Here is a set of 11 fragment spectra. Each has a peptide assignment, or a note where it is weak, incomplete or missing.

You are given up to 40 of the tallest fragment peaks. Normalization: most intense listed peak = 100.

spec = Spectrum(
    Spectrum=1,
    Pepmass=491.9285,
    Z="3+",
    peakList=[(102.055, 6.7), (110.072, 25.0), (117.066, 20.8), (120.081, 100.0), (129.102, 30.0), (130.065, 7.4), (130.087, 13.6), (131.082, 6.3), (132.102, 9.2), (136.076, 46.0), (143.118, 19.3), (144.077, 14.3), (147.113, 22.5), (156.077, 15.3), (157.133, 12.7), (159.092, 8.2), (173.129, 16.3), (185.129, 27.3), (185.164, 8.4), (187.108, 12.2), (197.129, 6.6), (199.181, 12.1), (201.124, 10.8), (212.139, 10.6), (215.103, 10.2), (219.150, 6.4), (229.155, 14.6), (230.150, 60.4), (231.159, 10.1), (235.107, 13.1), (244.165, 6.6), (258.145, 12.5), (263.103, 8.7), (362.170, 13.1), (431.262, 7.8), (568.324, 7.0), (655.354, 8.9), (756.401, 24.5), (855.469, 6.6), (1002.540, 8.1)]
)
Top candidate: [+57.0215]-SIVDFVTSHGNIK - 55%; else SIVD[+57.0215]FVTSHGNIK - 10%
Fragment assignments (best match): 147.113 is y1; 431.262 is y4; 568.324 is y5; 655.354 is y6; 756.401 is y7; 855.469 is y8; 1002.540 is y9; 258.145 is b2; 129.102 is y1-H2O; 130.087 is y1-NH3; 117.066 is a1; 230.150 is a2; 173.129 is internal VT-CO; 187.108 is internal VD-CO; 201.124 is internal VT; 215.103 is internal VD; 235.107 is internal DF-CO; 263.103 is internal DF; 362.170 is internal VDF; 110.072 is imm H; 120.081 is imm F

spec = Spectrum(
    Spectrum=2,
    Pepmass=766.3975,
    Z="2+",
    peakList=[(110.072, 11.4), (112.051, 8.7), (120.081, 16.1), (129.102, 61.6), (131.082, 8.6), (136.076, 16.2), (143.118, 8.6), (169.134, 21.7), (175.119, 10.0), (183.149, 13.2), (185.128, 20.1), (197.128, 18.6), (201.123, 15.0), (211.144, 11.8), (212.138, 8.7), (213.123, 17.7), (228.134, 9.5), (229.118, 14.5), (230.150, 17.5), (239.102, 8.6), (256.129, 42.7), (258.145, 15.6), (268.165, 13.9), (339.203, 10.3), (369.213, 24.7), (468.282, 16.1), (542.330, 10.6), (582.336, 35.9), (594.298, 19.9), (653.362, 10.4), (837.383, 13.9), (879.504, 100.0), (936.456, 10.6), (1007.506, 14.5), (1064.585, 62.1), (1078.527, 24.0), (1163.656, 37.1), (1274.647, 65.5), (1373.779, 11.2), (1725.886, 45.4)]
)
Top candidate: [+57.0215]-VTPVAAVQDGFTNR - 70%
Fragment assignments: 175.119 is y1; 594.298 is y5; 837.383 is y7; 936.456 is y8; 1078.527 is y10; 1274.647 is y12; 258.145 is b2; 129.102 is a1; 230.150 is a2; 268.165 is internal PVA; 339.203 is internal PVAA; 369.213 is internal TPVA; 120.081 is imm F

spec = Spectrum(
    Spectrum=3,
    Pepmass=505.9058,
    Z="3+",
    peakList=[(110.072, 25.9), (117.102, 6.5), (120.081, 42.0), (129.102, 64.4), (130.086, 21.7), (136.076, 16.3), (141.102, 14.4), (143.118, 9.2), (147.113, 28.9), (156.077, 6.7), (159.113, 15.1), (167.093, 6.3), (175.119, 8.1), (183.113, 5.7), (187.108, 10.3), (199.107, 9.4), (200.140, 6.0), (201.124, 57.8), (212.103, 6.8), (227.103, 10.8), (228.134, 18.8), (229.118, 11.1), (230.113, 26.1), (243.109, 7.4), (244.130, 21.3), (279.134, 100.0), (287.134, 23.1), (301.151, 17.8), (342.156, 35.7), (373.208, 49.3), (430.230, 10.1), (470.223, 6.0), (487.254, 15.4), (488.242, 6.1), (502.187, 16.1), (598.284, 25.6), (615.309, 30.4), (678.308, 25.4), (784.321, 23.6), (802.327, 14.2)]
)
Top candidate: [+57.0215]-FHC[+57.0215]VGGSVQNPEK - 35%; else FH[+57.0215]C[+57.0215]VGGSVQNPEK - 35%
Fragment assignments (best match): 147.113 is y1; 373.208 is y3; 187.108 is y3++; 487.254 is y4; 244.130 is y4++; 615.309 is y5; 342.156 is b2; 502.187 is b3; 802.327 is b7; 129.102 is y1-H2O; 130.086 is y1-NH3; 470.223 is y4-NH3; 598.284 is y5-NH3; 784.321 is b7-H2O; 199.107 is internal PE-CO; 200.140 is internal VQ-CO; 212.103 is internal NP; 227.103 is internal PE; 228.134 is internal VQ; 243.109 is internal QN; 301.151 is internal VGGS; 110.072 is imm H; 120.081 is imm F

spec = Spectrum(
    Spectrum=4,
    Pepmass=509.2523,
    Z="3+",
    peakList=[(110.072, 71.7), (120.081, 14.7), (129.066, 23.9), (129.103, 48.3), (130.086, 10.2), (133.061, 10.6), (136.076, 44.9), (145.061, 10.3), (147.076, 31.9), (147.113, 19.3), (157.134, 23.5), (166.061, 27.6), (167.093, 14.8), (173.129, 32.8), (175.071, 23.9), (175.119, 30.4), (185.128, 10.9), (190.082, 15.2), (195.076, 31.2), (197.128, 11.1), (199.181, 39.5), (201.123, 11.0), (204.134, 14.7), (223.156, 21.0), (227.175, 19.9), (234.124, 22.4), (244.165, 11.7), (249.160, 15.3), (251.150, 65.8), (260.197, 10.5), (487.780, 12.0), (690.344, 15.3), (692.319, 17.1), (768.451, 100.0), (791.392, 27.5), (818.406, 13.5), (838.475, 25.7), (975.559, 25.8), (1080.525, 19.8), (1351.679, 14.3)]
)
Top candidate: SSSALHITDC[+57.0215]H[+57.0215]LK - 20%; else SSSALH[+57.0215]ITDC[+57.0215]HLK - 15%; else LHMPMNRNNRDK - 5%
Fragment assignments (best match): 147.113 is y1; 260.197 is y2; 1080.525 is y8; 1351.679 is y11; 175.071 is b2; 129.103 is y1-H2O; 130.086 is y1-NH3; 147.076 is a2; 110.072 is imm H

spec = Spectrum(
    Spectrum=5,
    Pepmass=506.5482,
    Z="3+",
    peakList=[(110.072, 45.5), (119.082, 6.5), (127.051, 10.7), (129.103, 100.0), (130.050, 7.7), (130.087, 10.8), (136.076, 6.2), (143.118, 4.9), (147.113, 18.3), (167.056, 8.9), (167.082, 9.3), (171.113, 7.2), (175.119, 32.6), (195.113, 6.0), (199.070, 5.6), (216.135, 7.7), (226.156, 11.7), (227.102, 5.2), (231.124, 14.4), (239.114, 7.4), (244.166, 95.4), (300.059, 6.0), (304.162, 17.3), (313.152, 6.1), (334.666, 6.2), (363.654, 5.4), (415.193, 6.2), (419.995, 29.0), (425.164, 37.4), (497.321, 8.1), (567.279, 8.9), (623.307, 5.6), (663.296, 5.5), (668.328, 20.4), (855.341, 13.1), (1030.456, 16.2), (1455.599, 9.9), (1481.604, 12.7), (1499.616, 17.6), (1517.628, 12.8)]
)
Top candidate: KHHLDGETEEER plus a calcium ion in place of two protons (+37.947 Da), site not determined - 40%
Fragment assignments: 175.119 is y1; 304.162 is y2; 663.296 is y5; 363.654 is b6++; 855.341 is b7; 415.193 is y3-H2O; 1517.628 is parent; 110.072 is imm H

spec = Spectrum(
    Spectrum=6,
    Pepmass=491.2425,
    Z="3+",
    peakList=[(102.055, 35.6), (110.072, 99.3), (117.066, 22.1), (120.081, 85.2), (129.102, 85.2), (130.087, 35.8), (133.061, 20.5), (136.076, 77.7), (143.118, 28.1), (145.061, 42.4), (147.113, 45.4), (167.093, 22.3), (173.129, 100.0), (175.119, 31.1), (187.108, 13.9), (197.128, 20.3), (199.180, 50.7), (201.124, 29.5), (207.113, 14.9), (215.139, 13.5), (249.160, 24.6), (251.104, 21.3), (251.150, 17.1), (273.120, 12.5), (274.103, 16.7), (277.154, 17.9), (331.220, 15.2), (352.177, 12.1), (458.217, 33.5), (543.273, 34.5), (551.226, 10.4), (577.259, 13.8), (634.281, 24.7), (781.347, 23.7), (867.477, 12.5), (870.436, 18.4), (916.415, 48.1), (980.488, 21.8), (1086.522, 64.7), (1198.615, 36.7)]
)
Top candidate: SGQ[+0.9840]LGLPDEENRR - 90%
Elemental formula: C59H98N20O24; Protein's organism: Mus musculus
Fragment assignments: 175.119 is y1; 331.220 is y2; 352.177 is y5++; 458.217 is y7++; 543.273 is y9++; 1198.615 is y10; 145.061 is b2; 274.103 is b3; 117.066 is a2; 102.055 is imm E

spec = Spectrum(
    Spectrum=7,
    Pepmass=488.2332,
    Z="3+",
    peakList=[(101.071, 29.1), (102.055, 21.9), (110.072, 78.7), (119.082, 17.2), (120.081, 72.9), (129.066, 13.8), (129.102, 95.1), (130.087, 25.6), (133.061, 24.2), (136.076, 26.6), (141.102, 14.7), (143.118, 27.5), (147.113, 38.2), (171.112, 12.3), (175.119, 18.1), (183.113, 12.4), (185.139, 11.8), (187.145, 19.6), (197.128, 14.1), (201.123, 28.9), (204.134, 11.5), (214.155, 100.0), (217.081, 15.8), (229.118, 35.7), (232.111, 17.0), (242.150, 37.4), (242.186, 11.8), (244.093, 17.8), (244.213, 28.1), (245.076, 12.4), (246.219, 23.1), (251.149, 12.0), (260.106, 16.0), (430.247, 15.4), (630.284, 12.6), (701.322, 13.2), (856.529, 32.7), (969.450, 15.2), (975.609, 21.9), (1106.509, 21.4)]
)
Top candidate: NQ[+0.9840]LHDEVHQWR - 20%; else N[+0.9840]QLHDEVHQWR - 15%
Fragment assignments (best match): 175.119 is y1; 969.450 is y7; 1106.509 is y8; 244.093 is b2; 101.071 is imm Q; 102.055 is imm E; 110.072 is imm H

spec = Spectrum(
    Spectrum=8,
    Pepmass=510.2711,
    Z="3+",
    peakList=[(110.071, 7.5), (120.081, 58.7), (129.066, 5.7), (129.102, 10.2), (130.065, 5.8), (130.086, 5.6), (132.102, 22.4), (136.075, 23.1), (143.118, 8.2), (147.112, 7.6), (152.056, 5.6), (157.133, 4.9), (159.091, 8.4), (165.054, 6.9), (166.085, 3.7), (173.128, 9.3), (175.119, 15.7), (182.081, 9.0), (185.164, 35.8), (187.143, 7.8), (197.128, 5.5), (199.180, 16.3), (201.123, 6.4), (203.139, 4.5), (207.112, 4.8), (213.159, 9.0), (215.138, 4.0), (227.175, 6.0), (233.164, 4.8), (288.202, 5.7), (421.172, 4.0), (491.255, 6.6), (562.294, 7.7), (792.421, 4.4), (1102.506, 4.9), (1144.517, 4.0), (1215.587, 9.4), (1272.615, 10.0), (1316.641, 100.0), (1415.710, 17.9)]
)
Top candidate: LVTLEEFLASTQR plus a sodium ion in place of a proton (+21.982 Da), site not determined - 90%
Protein's organism: Mus musculus
Fragment assignments: 175.119 is y1; 491.255 is y4; 562.294 is y5; 1102.506 is y9; 1215.587 is y10; 1316.641 is y11; 1415.710 is y12; 213.159 is b2; 185.164 is a2; 173.128 is internal VT-CO; 187.143 is internal TL-CO; 197.128 is internal TL-H2O; 201.123 is internal VT; 215.138 is internal TL; 120.081 is imm F

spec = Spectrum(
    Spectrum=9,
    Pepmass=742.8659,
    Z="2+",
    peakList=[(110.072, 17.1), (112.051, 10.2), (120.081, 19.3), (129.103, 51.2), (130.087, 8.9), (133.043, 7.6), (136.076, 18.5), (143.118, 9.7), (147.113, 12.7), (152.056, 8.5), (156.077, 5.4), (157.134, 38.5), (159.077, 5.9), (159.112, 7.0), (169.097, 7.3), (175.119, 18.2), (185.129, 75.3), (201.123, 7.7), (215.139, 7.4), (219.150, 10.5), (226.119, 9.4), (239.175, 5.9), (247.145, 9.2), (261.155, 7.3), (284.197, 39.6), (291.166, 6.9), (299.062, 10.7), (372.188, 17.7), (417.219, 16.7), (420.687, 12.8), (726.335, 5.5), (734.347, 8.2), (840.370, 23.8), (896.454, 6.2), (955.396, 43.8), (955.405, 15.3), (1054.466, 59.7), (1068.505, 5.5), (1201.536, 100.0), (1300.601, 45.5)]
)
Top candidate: ALVFVDNH[+57.0215]DNQR - 50%; else ALVFVDNHD[+57.0215]NQR - 25%
Fragment assignments (best match): 175.119 is y1; 417.219 is y3; 726.335 is y5; 840.370 is y6; 420.687 is y6++; 955.396 is y7; 1054.466 is y8; 1201.536 is y9; 1300.601 is y10; 185.129 is b2; 284.197 is b3; 1068.505 is b9; 157.134 is a2; 734.347 is parent-NH3++; 219.150 is internal VF-CO; 247.145 is internal VF; 110.072 is imm H; 120.081 is imm F

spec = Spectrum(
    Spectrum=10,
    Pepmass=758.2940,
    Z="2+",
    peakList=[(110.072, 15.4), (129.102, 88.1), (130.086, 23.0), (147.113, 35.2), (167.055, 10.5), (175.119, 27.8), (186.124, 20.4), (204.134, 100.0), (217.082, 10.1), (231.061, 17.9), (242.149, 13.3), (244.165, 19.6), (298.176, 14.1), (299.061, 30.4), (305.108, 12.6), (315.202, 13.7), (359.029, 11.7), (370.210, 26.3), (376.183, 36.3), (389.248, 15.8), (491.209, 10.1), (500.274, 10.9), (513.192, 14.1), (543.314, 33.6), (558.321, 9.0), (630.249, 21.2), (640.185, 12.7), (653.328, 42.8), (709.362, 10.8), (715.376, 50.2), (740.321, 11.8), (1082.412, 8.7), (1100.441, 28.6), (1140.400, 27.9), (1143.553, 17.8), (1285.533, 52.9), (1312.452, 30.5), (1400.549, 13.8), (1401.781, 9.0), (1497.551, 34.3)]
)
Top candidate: DDGQSDSQAVDGDGK with a sodium ion in place of a proton (+21.982 Da) (unlocalised) - 90%
Protein's organism: Mus musculus
Fragment assignments: 147.113 is y1; 204.134 is y2; 376.183 is y4; 491.209 is y5; 1100.441 is y11; 1285.533 is y13; 1400.549 is y14; 231.061 is b2; 640.185 is b6; 1140.400 is b11; 1312.452 is b13; 129.102 is y1-H2O; 130.086 is y1-NH3; 186.124 is y2-H2O

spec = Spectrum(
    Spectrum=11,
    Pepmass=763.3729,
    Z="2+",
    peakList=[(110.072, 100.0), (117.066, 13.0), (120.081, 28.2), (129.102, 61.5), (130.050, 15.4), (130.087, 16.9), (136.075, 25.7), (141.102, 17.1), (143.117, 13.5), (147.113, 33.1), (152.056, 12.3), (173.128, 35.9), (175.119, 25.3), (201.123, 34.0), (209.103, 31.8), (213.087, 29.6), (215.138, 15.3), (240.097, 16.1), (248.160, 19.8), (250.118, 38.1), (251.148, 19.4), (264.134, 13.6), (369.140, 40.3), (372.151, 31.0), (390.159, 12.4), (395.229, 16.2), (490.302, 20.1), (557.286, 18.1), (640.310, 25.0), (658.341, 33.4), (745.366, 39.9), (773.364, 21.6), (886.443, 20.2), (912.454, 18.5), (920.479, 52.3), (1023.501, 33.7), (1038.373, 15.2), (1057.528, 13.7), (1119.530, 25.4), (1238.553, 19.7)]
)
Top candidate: [+57.0215]-SSSALHITDC[+57.0215]HLK - 65%
Fragment assignments: 147.113 is y1; 557.286 is y4; 773.364 is y6; 886.443 is y7; 1023.501 is y8; 390.159 is b4; 640.310 is b6; 129.102 is y1-H2O; 130.087 is y1-NH3; 372.151 is b4-H2O; 117.066 is a1; 110.072 is imm H

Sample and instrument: The sample originates from Mus musculus. The study asks how deficiency of insulin-degrading enzyme (IDE) affects protein homeostasis and the unfolded protein response in pancreatic beta cells. Islets from three IDE knockout and three wild-type non-obese diabetic (NOD) mice were compared by label-free proteomics, each sample injected three times. Protease used: trypsin. Instrument: timsTOF. Fragment m/z values are singly charged equivalents where a charge could be assigned, and as recorded otherwise.